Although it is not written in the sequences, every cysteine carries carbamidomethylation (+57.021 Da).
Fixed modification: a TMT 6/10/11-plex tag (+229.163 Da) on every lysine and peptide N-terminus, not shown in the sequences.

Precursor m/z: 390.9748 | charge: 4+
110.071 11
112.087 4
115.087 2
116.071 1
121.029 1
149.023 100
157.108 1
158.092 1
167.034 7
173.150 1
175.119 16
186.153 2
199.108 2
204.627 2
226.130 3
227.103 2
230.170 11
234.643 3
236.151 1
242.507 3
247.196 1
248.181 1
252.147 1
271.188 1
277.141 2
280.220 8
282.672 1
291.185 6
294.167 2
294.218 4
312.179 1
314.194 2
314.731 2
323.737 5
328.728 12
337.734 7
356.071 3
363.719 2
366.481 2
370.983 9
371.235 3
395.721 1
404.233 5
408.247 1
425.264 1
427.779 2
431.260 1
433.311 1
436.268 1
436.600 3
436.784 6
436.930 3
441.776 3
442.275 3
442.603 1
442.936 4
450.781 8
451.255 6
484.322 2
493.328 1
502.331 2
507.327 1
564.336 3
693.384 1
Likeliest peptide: KS(+79.97)PEIHRR [near certain]
Elemental formula: C59[13C]8H116N19[15N]2O19P; Backbone bonds with an ion: 5 of 7; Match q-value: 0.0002; Measured neutral mass: 1559.870 Da; Order not shown by the fragments: P3-E4, H6-R7
Ions assigned: y1 +R (175.119), y3 2+ +HR (234.643), y4 2+ +I (291.185), y6 2+ +PE (404.233), b1 2+ +K (294.218), y1-H2O (157.108), y1-NH3 (158.092), y2-NH3 (314.194), y3-NH3 (451.255), y3-NH3 2+ (226.130), y4-NH3 (564.336), y4-NH3 2+ (282.672), y5-NH3 (693.384), y6-NH3 2+ (395.721), b2-H3PO4 2+ (328.728), b4-H3PO4 2+ (441.776), parent-H3PO4 4+ (366.481), imm(H) (110.071), imm(R-NH3) (112.087), cleaved tag (230.170)

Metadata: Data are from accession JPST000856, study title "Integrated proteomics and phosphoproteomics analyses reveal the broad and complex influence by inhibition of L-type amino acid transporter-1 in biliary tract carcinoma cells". The sample originates from Homo sapiens. Sample conditions: strain: HuCCT1; material: biliary tract cancer cells; extract: IMAC phosphopeptide enrichment. Proteolysis was carried out with trypsin. Measurements were performed with Q Exactive as the instrument.